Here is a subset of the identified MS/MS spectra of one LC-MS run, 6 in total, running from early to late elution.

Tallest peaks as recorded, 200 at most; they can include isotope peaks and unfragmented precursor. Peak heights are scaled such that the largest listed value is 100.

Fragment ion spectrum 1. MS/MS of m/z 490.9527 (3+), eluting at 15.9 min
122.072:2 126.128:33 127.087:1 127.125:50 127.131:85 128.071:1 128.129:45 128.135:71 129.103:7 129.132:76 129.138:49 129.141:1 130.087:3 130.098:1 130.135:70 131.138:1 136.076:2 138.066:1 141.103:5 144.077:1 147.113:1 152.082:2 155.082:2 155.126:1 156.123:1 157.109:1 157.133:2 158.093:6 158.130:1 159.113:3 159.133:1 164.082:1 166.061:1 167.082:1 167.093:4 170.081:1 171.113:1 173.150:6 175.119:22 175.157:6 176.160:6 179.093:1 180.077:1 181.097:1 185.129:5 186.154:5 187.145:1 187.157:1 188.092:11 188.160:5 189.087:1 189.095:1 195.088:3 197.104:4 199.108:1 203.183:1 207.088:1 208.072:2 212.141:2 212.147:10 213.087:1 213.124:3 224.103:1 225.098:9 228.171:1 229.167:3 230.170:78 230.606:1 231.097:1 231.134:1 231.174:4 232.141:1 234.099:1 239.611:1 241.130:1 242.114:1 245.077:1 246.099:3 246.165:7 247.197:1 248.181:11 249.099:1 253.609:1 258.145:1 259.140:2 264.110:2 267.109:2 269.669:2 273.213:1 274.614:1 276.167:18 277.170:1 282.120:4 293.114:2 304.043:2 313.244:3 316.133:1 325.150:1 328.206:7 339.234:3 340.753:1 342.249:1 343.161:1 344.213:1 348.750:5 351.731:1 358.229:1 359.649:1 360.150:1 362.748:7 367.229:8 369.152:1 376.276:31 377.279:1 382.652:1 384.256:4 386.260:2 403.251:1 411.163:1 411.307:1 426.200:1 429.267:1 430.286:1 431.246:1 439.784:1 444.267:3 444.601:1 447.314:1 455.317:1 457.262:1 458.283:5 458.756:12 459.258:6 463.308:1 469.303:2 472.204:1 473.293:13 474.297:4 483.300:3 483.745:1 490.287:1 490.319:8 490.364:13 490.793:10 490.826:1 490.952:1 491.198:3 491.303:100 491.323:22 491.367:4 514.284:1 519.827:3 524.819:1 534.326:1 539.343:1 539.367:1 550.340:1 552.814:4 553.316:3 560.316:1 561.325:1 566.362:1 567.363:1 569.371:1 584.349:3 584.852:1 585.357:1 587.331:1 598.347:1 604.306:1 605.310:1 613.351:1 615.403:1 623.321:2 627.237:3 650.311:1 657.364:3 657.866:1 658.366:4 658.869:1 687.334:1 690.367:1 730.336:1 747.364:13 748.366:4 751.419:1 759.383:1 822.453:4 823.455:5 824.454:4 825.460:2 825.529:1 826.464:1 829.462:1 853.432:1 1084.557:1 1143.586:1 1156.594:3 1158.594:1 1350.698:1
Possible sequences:
1. (tmt)-HK(tmt)PGSTETR (99%)
Error: +0.4 ppm | Bonds covered: 7 of 8 | Measured neutral mass: 1469.836 Da
Explained peaks:
reporter: 127.131
whole tag: 230.170
reporter: 129.132
reporter: 128.135
reporter: 130.135
reporter: 127.125
reporter: 129.138
reporter: 128.129
reporter: 126.128
y(1): 175.119
y(2): 276.167
y(7): 747.364
b(1): 367.229
b(2)^2+: 362.748
y(1)-17: 158.093
y(8)^2+: 552.814
y(7) 13C: 748.366
b(5)^2+: 483.300
a(1): 339.234
y(8)^2+ 13C: 553.316
y(2)-17: 259.140
reporter: 131.138
y(6): 650.311
b(4)^2+: 439.784
prec^3+: 490.952
b(6)-18^2+: 524.819
b(7)^2+: 598.347
y(1)-18: 157.109
y(2) 13C: 277.170
reporter: 129.141
y(7)-17: 730.336

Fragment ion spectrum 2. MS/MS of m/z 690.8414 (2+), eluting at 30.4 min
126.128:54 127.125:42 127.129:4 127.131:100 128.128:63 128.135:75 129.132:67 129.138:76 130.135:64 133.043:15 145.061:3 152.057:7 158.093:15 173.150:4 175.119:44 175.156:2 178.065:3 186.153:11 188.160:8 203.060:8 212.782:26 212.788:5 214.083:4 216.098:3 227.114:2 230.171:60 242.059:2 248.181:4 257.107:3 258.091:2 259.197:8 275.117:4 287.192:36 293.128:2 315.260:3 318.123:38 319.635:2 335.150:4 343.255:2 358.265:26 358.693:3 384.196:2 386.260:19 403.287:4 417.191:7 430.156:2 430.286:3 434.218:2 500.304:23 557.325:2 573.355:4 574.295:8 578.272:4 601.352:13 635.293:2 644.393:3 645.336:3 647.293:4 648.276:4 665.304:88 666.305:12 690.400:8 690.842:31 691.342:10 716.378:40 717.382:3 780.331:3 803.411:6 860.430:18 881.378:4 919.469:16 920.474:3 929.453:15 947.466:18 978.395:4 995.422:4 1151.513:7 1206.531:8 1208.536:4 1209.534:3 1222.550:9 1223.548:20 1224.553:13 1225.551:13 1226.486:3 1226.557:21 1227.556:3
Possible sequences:
1. (tmt)-GVNTDSGSVC(cam)R (99%)
Error: +1.2 ppm | Bonds covered: 10 of 10 | Measured neutral mass: 1379.668 Da
Explained peaks:
reporter: 127.131
y(6): 665.304
reporter: 129.138
reporter: 128.135
reporter: 129.132
reporter: 130.135
reporter: 128.128
whole tag: 230.171
reporter: 126.128
y(1): 175.119
reporter: 127.125
b(5): 716.378
y(2)-17: 318.123
b(1): 287.192
prec^2+: 690.842
a(2): 358.265
b(3): 500.304
b(2): 386.260
b(8): 947.466
b(7): 860.430
a(8): 919.469
y(1)-17: 158.093
imm C(cam): 133.043
b(8)-18: 929.453
b(4): 601.352
y(6) 13C: 666.305
prec^2+ 13C: 691.342
a(1): 259.197
y(3)-17: 417.191
b(6): 803.411
y(9): 995.422
y(6)-18: 647.293
a(4): 573.355
y(9)-17: 978.395
y(8): 881.378
reporter: 127.129
y(5): 578.272
y(2): 335.150
y(6)-17: 648.276
b(5) 13C: 717.382
int NT: 216.098
y(7): 780.331
a(8) 13C: 920.474
int SG: 145.061
y(3): 434.218

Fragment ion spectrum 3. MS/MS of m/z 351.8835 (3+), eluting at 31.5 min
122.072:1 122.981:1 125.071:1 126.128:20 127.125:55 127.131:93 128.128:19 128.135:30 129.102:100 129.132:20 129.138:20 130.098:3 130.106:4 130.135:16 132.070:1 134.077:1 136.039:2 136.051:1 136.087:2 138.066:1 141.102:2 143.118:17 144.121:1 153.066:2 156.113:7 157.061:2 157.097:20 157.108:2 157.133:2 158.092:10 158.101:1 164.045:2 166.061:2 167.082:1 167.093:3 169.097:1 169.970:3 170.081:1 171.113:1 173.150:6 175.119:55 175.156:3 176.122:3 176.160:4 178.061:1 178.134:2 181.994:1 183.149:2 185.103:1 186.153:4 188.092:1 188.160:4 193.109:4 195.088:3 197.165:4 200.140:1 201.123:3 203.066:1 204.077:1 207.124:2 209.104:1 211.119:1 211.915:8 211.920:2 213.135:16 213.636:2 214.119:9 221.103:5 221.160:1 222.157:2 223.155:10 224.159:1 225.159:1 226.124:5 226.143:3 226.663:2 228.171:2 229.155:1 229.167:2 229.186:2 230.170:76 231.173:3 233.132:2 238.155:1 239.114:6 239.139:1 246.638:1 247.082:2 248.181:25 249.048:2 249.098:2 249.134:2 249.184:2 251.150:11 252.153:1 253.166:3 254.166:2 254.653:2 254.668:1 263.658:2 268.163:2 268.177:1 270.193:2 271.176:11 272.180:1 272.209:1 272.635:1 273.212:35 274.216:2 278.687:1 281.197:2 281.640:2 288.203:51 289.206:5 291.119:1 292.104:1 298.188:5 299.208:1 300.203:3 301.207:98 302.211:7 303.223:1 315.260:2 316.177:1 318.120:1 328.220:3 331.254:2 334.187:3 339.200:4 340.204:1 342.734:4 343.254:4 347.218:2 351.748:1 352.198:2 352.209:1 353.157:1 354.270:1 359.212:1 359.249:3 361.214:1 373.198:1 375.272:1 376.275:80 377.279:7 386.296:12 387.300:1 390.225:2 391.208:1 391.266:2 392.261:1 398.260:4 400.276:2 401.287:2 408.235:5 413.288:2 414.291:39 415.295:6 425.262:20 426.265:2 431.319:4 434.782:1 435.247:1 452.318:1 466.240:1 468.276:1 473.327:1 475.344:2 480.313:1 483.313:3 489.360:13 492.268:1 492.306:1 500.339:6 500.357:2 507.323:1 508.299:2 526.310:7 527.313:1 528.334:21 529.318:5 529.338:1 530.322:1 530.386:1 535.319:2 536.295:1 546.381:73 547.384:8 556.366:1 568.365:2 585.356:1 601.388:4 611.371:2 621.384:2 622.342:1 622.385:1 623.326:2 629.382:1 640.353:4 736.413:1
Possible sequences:
1. (tmt)-ALNTHLR (99%)
Error: -0.7 ppm | Bonds covered: 6 of 6 | Measured neutral mass: 1052.629 Da
Explained peaks:
b(1): 301.207
reporter: 127.131
whole tag: 230.170
reporter: 127.125
y(1): 175.119
y(2): 288.203
b(2): 414.291
a(1): 273.212
reporter: 128.135
b(3): 528.334
reporter: 126.128
reporter: 129.132
reporter: 129.138
y(3): 425.262
reporter: 128.128
reporter: 130.135
y(3)^2+: 213.135
a(2): 386.296
y(2)-17: 271.176
int HL: 251.150
int HL-28: 223.155
y(1)-17: 158.092
b(1) 13C: 302.211
y(4): 526.310
int TH: 239.114
b(2) 13C: 415.295
a(3): 500.339
y(2) 13C: 289.206
int TH-18: 221.103
y(3)-17: 408.235
y(5): 640.353
a(4): 601.388
int THL-18: 334.187
y(1) 13C: 176.122
whole tag 13C: 231.173
y(3) 13C: 426.265
y(4)-18: 508.299
y(5)-17: 623.326
y(3)^2+ 13C: 213.636
int THL: 352.198
a(1) 13C: 274.216
y(1)-18: 157.108
y(4)-18^2+: 254.653
y(2)-18: 270.193
y(4)^2+: 263.658
b(4)-18: 611.371
b(3) 13C: 529.338
int NTH: 353.157
b(4): 629.382
a(2) 13C: 387.300
y(4) 13C: 527.313
int HL 13C: 252.153
int LNTH: 466.240
y(6)-17: 736.413
int TH-28: 211.119
y(5)-18: 622.342
int HL-28 13C: 224.159
y(2)-17 13C: 272.180

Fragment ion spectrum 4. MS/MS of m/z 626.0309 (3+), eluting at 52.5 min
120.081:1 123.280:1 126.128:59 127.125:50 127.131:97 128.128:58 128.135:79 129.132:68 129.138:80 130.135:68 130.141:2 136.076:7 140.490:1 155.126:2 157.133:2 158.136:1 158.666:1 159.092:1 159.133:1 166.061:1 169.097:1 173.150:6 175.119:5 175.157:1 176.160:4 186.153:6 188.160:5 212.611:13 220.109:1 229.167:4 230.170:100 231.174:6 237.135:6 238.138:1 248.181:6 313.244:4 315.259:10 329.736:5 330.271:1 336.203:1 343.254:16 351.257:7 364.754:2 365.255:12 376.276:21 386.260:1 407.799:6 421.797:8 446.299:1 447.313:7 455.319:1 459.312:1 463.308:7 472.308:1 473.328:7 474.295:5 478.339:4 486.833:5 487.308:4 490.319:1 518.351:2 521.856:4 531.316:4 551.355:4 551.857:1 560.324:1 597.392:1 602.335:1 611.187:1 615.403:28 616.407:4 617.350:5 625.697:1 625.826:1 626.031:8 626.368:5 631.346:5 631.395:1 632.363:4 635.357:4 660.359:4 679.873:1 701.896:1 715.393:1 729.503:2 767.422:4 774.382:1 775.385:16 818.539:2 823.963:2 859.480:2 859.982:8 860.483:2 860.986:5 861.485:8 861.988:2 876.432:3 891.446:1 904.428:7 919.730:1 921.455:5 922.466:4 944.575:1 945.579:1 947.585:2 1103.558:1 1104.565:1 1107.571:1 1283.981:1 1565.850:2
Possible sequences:
1. (tmt)-LMGEDEK(tmt)PAAK(tmt) (99%)
Error: -1.9 ppm | Bonds covered: 10 of 10 | Measured neutral mass: 1875.071 Da
Explained peaks:
whole tag: 230.170
reporter: 127.131
reporter: 129.138
reporter: 128.135
reporter: 129.132
reporter: 130.135
reporter: 126.128
reporter: 128.128
reporter: 127.125
y(4): 615.403
y(1): 376.276
b(1): 343.254
b(5): 775.385
a(1): 315.259
prec^3+: 626.031
y(2): 447.313
b(6): 904.428
whole tag 13C: 231.174
b(2): 474.295
prec^3+ 13C: 626.368
y(5)^2+: 486.833
b(7)^2+: 631.346
y(4) 13C: 616.407
a(4): 632.363
y(10)^2+: 767.422
b(4): 660.359
b(3): 531.316
y(6)^2+: 551.355
a(6): 876.432
reporter: 130.141
y(3): 518.351
y(9)^2+: 701.896
y(6)^2+ 13C: 551.857
b(9)^2+: 715.393
a(2): 446.299
int DEK(tmt): 602.335
b(8)^2+: 679.873
y(4)-18: 597.392

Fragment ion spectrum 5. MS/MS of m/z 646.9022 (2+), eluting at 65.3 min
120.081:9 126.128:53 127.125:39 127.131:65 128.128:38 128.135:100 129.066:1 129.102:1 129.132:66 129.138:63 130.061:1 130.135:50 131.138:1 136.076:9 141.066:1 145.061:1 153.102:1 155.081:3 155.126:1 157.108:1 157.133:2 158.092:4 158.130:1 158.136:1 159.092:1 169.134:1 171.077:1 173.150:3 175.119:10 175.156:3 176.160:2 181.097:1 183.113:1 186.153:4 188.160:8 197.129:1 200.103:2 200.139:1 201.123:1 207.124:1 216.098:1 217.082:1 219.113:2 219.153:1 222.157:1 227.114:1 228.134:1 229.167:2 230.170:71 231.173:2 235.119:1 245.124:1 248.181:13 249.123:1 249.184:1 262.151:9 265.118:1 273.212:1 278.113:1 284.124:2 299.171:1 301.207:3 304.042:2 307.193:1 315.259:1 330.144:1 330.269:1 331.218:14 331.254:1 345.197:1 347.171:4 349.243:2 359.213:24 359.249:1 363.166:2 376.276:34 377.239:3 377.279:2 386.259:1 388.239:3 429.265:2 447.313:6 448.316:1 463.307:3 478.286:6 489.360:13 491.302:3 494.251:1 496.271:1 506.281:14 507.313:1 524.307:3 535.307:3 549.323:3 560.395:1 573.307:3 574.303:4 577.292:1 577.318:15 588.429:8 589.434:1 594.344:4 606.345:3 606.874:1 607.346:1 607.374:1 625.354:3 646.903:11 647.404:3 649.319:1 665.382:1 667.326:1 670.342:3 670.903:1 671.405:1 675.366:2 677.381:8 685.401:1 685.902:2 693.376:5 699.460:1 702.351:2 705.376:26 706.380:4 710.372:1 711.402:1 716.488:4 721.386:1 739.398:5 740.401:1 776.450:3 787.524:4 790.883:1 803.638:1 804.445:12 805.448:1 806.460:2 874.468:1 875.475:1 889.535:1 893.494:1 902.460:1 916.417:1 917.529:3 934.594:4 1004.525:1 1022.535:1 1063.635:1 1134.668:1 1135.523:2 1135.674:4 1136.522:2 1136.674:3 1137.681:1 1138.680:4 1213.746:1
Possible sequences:
1. (tmt)-EFAQVIK(tmt) (99%)
Error: -0.6 ppm | Bonds covered: 6 of 6 | Measured neutral mass: 1291.790 Da
Explained peaks:
reporter: 128.135
whole tag: 230.170
reporter: 129.132
reporter: 127.131
reporter: 129.138
reporter: 126.128
reporter: 130.135
reporter: 127.125
reporter: 128.128
y(1): 376.276
b(4): 705.376
b(1): 359.213
b(3): 577.318
a(1): 331.218
b(2): 506.281
y(2): 489.360
b(5): 804.445
prec^2+: 646.903
imm F: 120.081
a(4): 677.381
y(3): 588.429
a(2): 478.286
y(6): 934.594
y(5): 787.524
int FAQ: 347.171
b(4) 13C: 706.380
y(4): 716.488
a(5): 776.450
a(3): 549.323
b(6): 917.529
prec^2+ 13C: 647.404
whole tag 13C: 231.173
int AQ: 200.103
y(1) 13C: 377.279
int FA: 219.113
y(4)-17: 699.460
reporter: 131.138
int AQV: 299.171
y(1)-17: 359.249
int QV: 228.134
int QV-28: 200.139
y(3) 13C: 589.434
b(5) 13C: 805.448
a(6): 889.535
Probable second peptide in the scan: (tmt)-FFTNYESR [z=2] - y(1) 175.119, y(2) 262.151, b(2) 524.307, b(3) 625.354, b(4) 739.398, b(5) 902.460, y(7) 916.417

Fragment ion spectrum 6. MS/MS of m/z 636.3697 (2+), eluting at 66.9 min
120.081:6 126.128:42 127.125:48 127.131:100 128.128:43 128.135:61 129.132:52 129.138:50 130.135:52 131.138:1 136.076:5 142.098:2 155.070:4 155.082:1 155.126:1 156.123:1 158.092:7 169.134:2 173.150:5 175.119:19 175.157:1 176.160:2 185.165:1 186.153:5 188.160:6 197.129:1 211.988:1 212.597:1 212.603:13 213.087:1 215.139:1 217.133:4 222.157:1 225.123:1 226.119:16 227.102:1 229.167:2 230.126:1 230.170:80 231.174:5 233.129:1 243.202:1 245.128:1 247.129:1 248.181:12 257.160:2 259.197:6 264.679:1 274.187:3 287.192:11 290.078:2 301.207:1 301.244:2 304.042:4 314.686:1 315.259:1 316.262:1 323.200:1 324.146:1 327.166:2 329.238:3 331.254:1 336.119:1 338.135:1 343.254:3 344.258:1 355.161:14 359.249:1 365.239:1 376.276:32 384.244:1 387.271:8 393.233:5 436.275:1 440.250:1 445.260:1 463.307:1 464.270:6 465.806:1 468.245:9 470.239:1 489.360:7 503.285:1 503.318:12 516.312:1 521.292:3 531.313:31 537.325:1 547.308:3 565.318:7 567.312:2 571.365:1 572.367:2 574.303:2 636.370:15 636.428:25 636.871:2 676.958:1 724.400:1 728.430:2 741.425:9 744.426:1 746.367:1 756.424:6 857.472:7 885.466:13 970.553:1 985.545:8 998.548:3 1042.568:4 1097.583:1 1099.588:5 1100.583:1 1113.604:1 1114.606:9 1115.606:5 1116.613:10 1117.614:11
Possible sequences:
1. (tmt)-GPFPQELVR (99%)
Error: +0.9 ppm | Bonds covered: 7 of 8 | Measured neutral mass: 1270.725 Da
Explained peaks:
reporter: 127.131
whole tag: 230.170
reporter: 128.135
reporter: 130.135
reporter: 129.132
reporter: 129.138
reporter: 127.125
reporter: 128.128
reporter: 126.128
b(3): 531.313
y(1): 175.119
prec^2+: 636.370
int PQE: 355.161
b(6): 885.466
a(3): 503.318
b(1): 287.192
y(6): 741.425
int PQEL: 468.245
y(3): 387.271
y(8): 985.545
a(6): 857.472
y(1)-17: 158.092
b(5): 756.424
imm F: 120.081
a(1): 259.197
whole tag 13C: 231.174
b(7): 998.548
y(2): 274.187
a(5): 728.430
prec^2+ 13C: 636.871
int PQELV: 567.312
y(2)-17: 257.160
b(2): 384.244
y(6)-17: 724.400
a(7): 970.553
reporter: 131.138
y(4): 516.312
int PFPQ: 470.239

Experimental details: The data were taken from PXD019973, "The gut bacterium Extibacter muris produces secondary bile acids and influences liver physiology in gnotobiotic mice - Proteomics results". The material is from Mus musculus. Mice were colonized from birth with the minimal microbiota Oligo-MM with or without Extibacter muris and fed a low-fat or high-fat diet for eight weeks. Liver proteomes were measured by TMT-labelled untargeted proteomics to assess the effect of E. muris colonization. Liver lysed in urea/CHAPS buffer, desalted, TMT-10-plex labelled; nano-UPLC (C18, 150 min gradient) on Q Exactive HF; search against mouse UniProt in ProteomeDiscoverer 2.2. Sample details: material: liver. Protease: trypsin. Data were collected on Q Exactive HF.